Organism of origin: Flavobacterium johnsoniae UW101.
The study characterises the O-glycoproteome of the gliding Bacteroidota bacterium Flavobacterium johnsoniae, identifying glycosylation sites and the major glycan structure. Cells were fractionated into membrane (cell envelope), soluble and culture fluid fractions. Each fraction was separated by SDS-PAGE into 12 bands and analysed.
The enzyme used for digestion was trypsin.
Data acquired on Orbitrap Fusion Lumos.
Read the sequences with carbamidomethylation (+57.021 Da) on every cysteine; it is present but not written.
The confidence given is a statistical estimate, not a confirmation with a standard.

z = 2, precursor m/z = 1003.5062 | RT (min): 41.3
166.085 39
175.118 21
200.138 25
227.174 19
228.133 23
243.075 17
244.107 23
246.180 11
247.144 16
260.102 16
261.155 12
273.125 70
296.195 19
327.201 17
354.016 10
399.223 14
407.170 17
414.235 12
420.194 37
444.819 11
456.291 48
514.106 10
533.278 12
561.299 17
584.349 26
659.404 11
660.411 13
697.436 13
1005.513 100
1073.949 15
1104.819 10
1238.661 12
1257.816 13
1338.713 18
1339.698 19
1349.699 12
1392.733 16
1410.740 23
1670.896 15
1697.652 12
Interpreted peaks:
273.125 → b2
456.291 → y4
420.194 → b3
584.349 → y5
175.118 → y1
1338.713 → y13-CH4SO
697.436 → y6
533.278 → b4
Candidate peptides:
1) [Acetyl]-VMFIATSNNM[Oxidation]AAIQPALR (40%)
Measured neutral mass: 2004.998 Da